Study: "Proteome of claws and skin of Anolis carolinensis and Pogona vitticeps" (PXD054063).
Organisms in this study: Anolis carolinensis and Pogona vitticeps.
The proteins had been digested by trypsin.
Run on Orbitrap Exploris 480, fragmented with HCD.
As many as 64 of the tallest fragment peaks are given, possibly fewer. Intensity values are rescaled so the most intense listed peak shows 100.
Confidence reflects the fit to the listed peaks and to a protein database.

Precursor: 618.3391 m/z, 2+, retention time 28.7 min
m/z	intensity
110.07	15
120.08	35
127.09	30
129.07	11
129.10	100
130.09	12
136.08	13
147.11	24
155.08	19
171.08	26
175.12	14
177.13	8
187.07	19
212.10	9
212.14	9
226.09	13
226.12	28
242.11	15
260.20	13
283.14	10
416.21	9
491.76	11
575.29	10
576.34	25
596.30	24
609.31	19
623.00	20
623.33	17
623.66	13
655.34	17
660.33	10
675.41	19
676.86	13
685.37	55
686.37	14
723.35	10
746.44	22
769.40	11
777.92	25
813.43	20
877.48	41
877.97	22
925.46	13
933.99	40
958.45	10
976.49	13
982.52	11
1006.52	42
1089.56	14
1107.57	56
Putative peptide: KTEMAVSTQIK, 99%
PTMs: none | Molecular formula: C52H94N14O18S | Theoretical neutral mass: 1234.6591 Da | Mass error: +3.7 ppm | Bonds covered: 8 of 10 | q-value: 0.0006 | Protein: Titin (TTN, A0ABM5EUM0) | Taxon: Pogona vitticeps | Order taken from the database: S7-Q9
Peak assignments:
| m/z | ion |
|---|---|
| 129.10 | y1-H2O+ |
| 130.09 | y1-NH3+ |
| 147.11 | y1+ |
| 212.14 | b2-H2O+ |
| 260.20 | y2+ |
| 416.21 | int. VSTQ |
| 576.34 | y5+ |
| 660.33 | b6+ |
| 675.41 | y6+ |
| 746.44 | y7+ |
| 877.48 | y8+ |
| 958.45 | b9-H2O+ |
| 976.49 | b9+ |
| 1006.52 | y9+ |
| 1089.56 | b10+ |
| 1107.57 | y10+ |